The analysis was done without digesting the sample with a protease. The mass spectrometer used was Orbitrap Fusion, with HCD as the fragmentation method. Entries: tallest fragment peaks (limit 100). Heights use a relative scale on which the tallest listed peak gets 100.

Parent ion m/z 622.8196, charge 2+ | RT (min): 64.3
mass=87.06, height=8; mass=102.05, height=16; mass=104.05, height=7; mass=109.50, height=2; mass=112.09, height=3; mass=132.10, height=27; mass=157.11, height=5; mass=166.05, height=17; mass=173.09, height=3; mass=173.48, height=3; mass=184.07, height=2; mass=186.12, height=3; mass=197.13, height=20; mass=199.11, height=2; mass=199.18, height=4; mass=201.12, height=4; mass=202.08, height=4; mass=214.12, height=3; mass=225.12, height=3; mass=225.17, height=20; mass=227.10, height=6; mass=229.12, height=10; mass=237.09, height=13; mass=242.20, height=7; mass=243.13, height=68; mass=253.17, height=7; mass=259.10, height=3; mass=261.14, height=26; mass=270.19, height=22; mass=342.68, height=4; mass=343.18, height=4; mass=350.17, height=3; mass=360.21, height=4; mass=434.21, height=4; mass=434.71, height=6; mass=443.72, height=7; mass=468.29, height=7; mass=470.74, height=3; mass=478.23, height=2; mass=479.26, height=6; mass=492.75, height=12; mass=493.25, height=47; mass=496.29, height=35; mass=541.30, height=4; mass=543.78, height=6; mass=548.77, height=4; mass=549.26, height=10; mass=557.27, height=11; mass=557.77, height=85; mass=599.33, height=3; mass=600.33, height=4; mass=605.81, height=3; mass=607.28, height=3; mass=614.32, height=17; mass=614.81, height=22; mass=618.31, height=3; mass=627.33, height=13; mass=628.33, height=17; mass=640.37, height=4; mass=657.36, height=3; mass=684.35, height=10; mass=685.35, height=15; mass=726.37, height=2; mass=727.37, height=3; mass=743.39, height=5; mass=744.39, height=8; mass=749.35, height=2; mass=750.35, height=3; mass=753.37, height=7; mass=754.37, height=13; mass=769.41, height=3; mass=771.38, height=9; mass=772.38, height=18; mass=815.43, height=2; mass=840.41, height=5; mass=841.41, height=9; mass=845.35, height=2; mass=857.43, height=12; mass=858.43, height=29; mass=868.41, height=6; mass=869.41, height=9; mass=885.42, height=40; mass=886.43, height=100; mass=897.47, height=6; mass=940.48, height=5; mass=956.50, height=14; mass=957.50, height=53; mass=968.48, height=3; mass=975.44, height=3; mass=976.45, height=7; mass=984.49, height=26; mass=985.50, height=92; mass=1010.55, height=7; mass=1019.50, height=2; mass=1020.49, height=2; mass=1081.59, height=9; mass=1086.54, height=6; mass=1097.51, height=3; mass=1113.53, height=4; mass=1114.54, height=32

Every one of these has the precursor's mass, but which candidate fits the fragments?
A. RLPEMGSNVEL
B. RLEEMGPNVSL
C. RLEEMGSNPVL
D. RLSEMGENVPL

RLPEMGSNVEL, candidate A.

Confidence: almost certain
Ion assignments:
- N immonium, 87.06
- E immonium, 102.05
- M immonium, 104.05
- R-NH3 immonium, 112.09
- y1+, 132.10
- a2+, 242.20
- y2-H2O+, 243.13
- b2-NH3+, 253.17
- int. GSN, 259.10
- y2+, 261.14
- b2+, 270.19
- b6++, 342.68
- y3+, 360.21
- b8-H2O++, 434.21
- a4+, 468.29
- b4-NH3+, 479.26
- b9++, 492.75
- b4+, 496.29
- b10++, 557.27
- a5+, 599.33
- y6+, 618.31
- b5+, 627.33
- b6+, 684.35
- a7+, 743.39
- y7+, 749.35
- b7-H2O+, 753.37
- b7+, 771.38
- a8+, 857.43
- b8+, 885.42
- a9+, 956.50
- y9+, 975.44
- b9+, 984.49
- b10+, 1113.53